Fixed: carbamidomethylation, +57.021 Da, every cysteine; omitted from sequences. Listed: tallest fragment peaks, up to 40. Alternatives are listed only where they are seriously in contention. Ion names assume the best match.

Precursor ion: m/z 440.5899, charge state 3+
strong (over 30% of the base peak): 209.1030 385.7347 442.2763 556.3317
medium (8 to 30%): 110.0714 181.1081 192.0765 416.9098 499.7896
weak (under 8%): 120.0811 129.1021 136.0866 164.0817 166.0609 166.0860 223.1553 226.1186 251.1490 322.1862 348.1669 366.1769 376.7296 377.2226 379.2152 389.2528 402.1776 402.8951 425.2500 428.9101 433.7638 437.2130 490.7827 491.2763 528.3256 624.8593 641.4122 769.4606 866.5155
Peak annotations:
y3 +TRL	389.2528
y7 2+	442.2763
y8 2+ +D	499.7896
y9 2+ +L	556.3317
y10 2+ +H	624.8593
y10 3+	416.9098
b2 +AH	209.1030
b3 +L	322.1862
b4 +D	437.2130
y4-NH3	528.3256
y5-NH3	641.4122
y6-NH3	769.4606
y7-NH3	866.5155
y7-NH3 2+	433.7638
y8-H2O 2+	490.7827
y8-NH3 2+	491.2763
a2	181.1081
HL-CO internal	223.1553
PQ internal	226.1186
HL internal	251.1490
HLD internal	366.1769
imm. H	110.0714
Rank 1: AHLDPQLRTRL, probability 99%
Explained intensity: 76%
Bonds covered: 5 of 10

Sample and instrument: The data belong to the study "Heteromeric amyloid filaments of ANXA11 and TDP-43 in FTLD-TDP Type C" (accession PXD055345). The sample originates from Homo sapiens. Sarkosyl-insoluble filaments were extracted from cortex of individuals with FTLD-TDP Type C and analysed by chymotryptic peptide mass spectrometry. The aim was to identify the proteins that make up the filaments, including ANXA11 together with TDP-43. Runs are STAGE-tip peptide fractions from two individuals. Sample conditions: material: prefrontal cortex, sarkosyl-insoluble filament extract; clinical group: FTLD-TDP type C; extract: sarkosyl-insoluble, chymotrypsin digest; fraction: 4. Proteins were subjected to digestion with chymotrypsin. MS/MS on Q Exactive Plus, fragmentation by HCD.